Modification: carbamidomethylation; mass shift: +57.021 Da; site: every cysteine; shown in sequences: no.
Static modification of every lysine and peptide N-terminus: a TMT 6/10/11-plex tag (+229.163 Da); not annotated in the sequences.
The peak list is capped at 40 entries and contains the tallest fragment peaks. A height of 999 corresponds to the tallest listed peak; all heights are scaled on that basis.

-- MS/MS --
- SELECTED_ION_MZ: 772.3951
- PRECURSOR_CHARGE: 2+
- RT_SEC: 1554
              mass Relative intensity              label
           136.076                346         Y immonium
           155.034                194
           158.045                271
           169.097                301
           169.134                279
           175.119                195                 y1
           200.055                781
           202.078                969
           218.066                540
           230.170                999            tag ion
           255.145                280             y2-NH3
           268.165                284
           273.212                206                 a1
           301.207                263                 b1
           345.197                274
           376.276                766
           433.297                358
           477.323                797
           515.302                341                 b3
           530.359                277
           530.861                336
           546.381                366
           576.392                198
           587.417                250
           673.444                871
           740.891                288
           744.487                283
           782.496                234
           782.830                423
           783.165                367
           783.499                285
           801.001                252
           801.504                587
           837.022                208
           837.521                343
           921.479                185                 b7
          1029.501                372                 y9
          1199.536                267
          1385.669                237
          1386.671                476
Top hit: AVDVSGYYTSPR - 50%
Precursor neutral mass: 1542.776 Da

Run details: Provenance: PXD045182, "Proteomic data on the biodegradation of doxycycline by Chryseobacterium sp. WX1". The biological source of the sample is Chryseobacterium sp. P567. Sample details: strain: WX1; material: cells; time: 24 h; medium: doxycycline degradation medium. The enzyme used for digestion was trypsin. Fragmentation was carried out by HCD, with Orbitrap Exploris 480 as the instrument.